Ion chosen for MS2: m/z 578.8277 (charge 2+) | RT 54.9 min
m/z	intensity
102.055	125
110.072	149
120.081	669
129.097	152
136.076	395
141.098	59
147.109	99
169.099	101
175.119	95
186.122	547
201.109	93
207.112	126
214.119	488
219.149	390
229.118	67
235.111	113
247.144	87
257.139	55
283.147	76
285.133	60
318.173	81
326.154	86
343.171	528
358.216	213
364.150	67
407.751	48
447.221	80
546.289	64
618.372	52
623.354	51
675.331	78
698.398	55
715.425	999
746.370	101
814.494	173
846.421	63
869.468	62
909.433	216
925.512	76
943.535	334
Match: NVEVPFKPAR
Certainty: very high, 99%
Lower-ranked matches: none found
Modified residues: none; Molecular formula: C53H85N15O14; Mass error: +0.7 ppm; Explained intensity: 54%; Cleavages seen: 5 of 9; Source protein: Cytoplasmic aconitate hydratase (ACO1, Q90875); Position in protein: 73-82; Protein's organism: Gallus gallus; Order not fixed by the main ion series: N1-V2, F6-A9
Peak labels:
102.055 → imm. E
120.081 → imm. F
169.099 → int PA
175.119 → y(1)
186.122 → a(2)
214.119 → b(2)
229.118 → int VE
358.216 → y(6)++
407.751 → y(7)++
618.372 → y(5)
698.398 → y(6)-NH3
715.425 → y(6)
814.494 → y(7)
943.535 → y(8)
Probable co-eluting peptide: FVYAEVNADK (2+, m/z 578.29): b(2) 247.144, y(4) 447.221, y(5) 546.289, y(6) 675.331, y(7) 746.370, y(8) 909.433

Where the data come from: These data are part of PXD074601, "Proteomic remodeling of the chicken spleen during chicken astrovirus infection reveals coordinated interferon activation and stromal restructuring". Sample from Gallus gallus. Digestion of the proteins employed trypsin. The peptides were measured on Q Exactive.